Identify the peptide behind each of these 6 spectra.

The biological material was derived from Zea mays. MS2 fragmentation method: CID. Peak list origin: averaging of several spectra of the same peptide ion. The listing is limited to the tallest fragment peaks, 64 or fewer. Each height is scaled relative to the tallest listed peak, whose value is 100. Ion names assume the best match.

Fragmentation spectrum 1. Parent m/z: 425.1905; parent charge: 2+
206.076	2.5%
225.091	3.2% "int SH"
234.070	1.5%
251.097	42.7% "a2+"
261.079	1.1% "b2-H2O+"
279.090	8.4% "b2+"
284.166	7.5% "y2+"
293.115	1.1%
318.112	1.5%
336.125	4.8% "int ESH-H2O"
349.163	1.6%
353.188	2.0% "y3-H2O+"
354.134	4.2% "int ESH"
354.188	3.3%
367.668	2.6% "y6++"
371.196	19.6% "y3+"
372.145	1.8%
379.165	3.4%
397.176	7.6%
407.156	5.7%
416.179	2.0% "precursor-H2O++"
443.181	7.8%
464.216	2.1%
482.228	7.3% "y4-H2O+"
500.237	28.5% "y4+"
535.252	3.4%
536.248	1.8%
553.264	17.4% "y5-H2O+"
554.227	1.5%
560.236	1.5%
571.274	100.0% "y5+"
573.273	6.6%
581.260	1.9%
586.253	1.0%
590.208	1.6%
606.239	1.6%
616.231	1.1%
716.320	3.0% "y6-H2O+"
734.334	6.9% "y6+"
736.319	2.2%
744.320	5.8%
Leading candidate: DYAESHK, 99%
Calculated mass: 848.3664 Da; Intensity explained: 79%; Bond coverage: 5 of 6; Order taken from the database: H6-K7

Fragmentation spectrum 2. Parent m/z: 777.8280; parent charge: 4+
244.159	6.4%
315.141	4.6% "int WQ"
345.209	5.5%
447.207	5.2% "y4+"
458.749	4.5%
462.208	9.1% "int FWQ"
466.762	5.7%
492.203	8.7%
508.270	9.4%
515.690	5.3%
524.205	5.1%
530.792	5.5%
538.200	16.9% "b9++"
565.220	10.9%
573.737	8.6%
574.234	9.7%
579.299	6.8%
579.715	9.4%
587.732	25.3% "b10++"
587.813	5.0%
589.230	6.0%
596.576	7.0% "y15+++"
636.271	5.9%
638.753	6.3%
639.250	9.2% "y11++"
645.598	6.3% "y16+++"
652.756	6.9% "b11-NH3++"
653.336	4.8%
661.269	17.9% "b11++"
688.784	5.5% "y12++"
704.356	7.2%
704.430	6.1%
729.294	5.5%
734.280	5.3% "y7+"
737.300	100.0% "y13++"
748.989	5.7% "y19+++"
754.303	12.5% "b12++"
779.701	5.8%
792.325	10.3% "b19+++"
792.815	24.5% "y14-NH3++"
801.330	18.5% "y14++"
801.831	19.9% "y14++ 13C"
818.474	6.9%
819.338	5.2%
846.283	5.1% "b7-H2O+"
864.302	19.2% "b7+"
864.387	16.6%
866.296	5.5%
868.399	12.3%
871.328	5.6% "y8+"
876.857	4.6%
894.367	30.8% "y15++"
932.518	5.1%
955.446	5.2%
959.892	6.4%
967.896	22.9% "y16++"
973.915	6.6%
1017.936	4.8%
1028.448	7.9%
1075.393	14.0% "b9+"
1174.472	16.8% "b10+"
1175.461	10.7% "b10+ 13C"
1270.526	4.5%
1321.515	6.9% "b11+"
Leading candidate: FMNHSC(+57.02)SPNVFWQPVQYDHGDDGHPH, 90%
Calculated mass: 3107.2828 Da; Intensity explained: 64%; Bond coverage: 11 of 25; Order taken from the database: F1-S7, P8-N9, Q16-D18, G20-D22, G23-H26

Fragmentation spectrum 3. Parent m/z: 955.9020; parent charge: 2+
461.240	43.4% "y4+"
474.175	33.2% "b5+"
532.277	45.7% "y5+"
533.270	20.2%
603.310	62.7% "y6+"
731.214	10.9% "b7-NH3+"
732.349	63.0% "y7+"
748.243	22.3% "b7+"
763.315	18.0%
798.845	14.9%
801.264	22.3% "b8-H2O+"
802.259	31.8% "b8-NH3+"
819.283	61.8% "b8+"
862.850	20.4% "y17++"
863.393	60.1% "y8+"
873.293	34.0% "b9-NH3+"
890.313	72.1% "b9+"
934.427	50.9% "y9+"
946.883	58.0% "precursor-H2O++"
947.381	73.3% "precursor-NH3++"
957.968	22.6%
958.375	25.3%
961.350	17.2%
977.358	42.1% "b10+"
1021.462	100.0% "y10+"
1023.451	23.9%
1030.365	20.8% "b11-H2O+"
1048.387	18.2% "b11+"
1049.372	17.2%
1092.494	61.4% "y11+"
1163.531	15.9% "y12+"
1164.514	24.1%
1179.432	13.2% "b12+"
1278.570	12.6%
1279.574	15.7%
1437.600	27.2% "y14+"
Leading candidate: GEEASC(+57.02)NAASAMEAATNAR, 99%
Calculated mass: 1909.7894 Da; Intensity explained: 83%; Bond coverage: 11 of 18; Order taken from the database: G1-E2, E3-S5, C6-N7, T16-R19

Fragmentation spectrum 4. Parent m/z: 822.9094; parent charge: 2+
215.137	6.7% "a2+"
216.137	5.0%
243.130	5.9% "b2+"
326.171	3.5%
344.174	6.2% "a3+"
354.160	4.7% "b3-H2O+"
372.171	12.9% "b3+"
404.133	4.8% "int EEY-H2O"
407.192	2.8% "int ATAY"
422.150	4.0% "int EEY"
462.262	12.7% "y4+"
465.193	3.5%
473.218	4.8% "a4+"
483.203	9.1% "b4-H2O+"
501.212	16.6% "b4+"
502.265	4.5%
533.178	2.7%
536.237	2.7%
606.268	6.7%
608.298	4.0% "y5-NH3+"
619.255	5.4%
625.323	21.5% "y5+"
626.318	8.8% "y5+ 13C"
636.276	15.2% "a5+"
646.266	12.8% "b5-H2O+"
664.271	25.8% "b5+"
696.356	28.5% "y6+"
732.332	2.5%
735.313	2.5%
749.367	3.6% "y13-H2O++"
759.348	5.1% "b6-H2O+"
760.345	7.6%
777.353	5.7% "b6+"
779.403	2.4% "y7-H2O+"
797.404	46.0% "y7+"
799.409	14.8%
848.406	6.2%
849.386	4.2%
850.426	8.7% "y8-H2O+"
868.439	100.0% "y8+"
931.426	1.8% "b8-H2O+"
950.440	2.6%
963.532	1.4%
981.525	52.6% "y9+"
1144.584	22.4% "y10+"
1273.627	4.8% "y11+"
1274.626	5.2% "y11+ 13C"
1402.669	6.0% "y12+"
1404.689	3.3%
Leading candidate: ELEEYIATAYSSIR, 99%
Calculated mass: 1643.8043 Da; Intensity explained: 86%; Bond coverage: 9 of 13; Order taken from the database: E1-L2, S11-R14

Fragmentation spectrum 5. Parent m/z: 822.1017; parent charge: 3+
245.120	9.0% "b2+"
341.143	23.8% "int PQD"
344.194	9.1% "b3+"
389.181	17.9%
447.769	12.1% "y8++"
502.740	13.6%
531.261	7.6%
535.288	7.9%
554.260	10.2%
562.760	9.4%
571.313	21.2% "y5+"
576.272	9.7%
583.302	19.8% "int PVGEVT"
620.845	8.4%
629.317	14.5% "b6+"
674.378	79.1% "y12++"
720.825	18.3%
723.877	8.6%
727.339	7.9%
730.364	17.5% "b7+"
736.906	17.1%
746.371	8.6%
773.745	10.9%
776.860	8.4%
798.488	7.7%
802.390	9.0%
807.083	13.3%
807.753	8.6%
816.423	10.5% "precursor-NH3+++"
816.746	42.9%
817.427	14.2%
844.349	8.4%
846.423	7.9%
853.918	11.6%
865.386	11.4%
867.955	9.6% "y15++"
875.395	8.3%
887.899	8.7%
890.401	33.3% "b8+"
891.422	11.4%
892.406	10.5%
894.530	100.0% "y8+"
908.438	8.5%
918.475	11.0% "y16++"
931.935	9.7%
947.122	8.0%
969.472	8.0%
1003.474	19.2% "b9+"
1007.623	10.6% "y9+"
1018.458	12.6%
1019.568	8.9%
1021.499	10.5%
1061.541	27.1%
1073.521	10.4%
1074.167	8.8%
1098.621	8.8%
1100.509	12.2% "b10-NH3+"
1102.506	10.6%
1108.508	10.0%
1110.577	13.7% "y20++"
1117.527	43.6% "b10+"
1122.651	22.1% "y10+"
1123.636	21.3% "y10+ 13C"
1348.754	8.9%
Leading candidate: FPVGEVTC(+57.02)LNPQDLPLLHSSLK, 98%
Calculated mass: 2463.2832 Da; Intensity explained: 51%; Bond coverage: 11 of 21; Order taken from the database: F1-P2, G4-V6, P11-Q12, P15-L17, H18-K22

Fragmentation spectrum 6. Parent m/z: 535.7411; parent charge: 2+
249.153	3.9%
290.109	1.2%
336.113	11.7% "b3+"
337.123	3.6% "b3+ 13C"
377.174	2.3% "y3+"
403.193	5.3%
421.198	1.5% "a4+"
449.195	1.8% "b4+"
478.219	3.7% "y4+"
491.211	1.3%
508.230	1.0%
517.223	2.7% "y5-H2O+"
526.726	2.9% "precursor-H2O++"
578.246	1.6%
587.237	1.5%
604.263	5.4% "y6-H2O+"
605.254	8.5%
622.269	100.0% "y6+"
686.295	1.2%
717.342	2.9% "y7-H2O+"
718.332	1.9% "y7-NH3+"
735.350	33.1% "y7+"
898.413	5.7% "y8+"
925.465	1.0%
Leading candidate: GDYISGTSDR, 99%
Calculated mass: 1069.4676 Da; Intensity explained: 87%; Bond coverage: 5 of 9; Order taken from the database: G1-D2, S5-G6, S8-R10